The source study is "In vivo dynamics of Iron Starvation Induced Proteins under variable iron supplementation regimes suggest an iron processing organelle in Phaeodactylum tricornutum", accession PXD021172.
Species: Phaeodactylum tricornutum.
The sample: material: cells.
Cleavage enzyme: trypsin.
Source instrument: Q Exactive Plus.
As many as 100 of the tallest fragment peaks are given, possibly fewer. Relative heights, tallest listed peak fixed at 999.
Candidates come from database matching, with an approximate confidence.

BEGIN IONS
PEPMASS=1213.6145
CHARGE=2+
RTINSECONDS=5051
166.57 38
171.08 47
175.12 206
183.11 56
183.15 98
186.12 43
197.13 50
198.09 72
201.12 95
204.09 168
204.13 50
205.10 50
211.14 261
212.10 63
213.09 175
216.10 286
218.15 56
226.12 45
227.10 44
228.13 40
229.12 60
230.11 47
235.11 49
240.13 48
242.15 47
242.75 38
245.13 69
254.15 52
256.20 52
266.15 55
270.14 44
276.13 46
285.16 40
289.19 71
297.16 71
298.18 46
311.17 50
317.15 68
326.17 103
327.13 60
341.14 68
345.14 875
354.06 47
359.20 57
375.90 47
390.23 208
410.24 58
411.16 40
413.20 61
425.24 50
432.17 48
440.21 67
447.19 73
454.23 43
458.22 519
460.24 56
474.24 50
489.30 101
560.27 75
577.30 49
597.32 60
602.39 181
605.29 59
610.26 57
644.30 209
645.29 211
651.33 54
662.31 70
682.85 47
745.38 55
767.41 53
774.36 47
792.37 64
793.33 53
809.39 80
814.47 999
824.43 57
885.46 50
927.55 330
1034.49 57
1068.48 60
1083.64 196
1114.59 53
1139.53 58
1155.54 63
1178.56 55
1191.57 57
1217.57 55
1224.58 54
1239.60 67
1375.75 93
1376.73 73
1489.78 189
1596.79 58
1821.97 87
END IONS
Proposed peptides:
1. [+57.0215]-TGELFGFQNYEGVIPDIVTAAK: 0.70
Assigned peaks:
m/z 183.15: internal IP-CO
m/z 198.09: b_2-H2O
m/z 201.12: y_2-NH3
m/z 205.10: internal FG
m/z 211.14: internal IP
m/z 213.09: internal PD
m/z 216.10: b_2
m/z 218.15: y_2
m/z 229.12: internal DI
m/z 276.13: internal FQ
m/z 289.19: y_3
m/z 317.15: a_3
m/z 326.17: internal IPD
m/z 327.13: b_3-H2O
m/z 345.14: b_3
m/z 390.23: y_4
m/z 425.24: internal VIPD
m/z 440.21: b_4-H2O
m/z 458.22: b_4
m/z 489.30: y_5
m/z 577.30: a_5
m/z 597.32: internal PDIVTA
m/z 602.39: y_6
m/z 605.29: b_5
m/z 644.30: b_6-H2O
m/z 662.31: b_6
m/z 809.39: b_7
m/z 814.47: y_8
m/z 927.55: y_9
m/z 1083.64: y_11
m/z 1375.75: y_13
m/z 1489.78: y_14
m/z 1821.97: y_17